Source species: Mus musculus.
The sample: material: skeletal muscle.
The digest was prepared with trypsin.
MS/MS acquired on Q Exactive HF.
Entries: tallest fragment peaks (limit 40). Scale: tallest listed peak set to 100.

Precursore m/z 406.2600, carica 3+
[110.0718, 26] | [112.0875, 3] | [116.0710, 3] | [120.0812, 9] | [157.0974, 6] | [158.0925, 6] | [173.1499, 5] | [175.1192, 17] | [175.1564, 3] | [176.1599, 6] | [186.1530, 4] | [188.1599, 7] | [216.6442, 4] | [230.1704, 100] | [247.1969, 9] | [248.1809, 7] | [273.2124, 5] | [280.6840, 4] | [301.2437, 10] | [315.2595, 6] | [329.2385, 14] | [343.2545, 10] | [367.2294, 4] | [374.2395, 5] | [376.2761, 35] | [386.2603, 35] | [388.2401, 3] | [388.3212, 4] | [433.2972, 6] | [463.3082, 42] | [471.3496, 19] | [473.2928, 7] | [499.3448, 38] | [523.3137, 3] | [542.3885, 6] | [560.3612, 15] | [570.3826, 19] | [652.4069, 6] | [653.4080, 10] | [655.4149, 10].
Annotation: 376.28 y1, 463.31 y2, 560.36 y3, 280.68 y3++, 329.24 b1, 386.26 b2, 499.34 b3, 570.38 b4, 301.24 a1, 471.35 a3, 542.39 a4, 230.17 whole tag
Peptide call: (+229.16)-VGLASPSK(+229.16) (prob. 0.99)
Molecular formula: C49[13C]8H99N11[15N]2O15
Share of listed intensity explained: 63%
Bonds covered: 7 of 7
Residues the ladder does not order: none